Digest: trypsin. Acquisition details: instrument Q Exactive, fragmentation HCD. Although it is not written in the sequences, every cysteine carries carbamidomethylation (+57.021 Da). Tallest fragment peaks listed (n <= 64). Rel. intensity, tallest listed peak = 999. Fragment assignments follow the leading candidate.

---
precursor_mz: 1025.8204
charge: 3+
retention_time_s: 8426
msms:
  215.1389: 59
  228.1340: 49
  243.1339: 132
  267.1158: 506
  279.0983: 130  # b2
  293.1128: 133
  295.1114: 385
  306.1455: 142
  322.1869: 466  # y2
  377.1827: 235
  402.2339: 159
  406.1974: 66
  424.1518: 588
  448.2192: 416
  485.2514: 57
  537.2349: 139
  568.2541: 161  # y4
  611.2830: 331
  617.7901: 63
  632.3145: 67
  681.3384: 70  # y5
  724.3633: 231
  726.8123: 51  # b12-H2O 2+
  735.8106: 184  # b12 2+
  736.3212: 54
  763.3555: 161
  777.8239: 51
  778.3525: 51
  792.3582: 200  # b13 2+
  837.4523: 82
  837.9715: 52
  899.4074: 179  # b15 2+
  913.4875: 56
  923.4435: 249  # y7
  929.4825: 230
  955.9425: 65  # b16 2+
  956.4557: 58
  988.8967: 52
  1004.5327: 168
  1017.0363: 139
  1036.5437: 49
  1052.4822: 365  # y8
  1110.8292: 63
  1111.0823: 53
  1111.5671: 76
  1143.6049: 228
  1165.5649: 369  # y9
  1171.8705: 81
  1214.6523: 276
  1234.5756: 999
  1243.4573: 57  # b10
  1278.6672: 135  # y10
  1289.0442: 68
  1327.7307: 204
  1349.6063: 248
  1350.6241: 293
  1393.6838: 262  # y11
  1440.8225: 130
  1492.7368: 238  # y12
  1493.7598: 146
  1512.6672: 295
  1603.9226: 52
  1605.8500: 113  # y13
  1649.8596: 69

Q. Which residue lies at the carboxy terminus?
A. Arginine (R)

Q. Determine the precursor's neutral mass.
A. Take the m/z, subtract 1.00728, multiply what remains by 3, and you get 3074.439 Da.

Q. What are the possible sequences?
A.
- YDMCGKTEEEKVIVDILENQLMDFR, high, 99%

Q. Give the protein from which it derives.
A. glutathione transferase (NEMVEDRAFT_v1g184426, A7S183), residues 82 to 106.

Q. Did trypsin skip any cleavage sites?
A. It contains 2, located after K6 and K11.

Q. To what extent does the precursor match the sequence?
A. Against the calculated m/z of 1025.8206, the error is -0.2 ppm.